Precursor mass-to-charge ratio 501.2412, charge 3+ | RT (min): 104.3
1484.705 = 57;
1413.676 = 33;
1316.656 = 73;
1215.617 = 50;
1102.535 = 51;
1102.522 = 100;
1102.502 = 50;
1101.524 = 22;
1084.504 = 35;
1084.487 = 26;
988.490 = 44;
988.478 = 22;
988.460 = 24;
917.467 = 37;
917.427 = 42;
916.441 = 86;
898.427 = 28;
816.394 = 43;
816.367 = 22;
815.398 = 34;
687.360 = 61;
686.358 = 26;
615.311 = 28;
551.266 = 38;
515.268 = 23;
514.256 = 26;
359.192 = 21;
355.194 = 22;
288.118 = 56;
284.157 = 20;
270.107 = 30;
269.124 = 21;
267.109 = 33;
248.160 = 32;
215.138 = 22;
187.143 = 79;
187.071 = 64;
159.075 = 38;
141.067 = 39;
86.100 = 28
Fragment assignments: y2 248.160, y4 514.256, y5 615.311, y6 686.358, y7 815.398, y8 916.441, y10 1101.524, y10²⁺ 551.266, b2 187.071, b3 288.118, b8 816.367, b10 988.460, y3-H2O 359.192, y8-H2O 898.427, y10-NH3 1084.487, y13-NH3 1413.676, b3-H2O 270.107, a2 159.075, internal TI-CO 187.143, internal TI 215.138, internal HE 267.109
Best candidate: ADTINATEATHETK
Estimated confidence: 0.99
Close rivals: none
Modified residues: none | Formula: C61H100N18O26 | Theoretical neutral mass: 1500.7056 Da | Precursor mass error: -2.6 ppm | Measured neutral mass: 1500.702 Da

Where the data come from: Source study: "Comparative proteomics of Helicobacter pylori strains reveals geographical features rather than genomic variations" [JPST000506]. Sample details: organism: Helicobacter pylori. Cleaved with trypsin.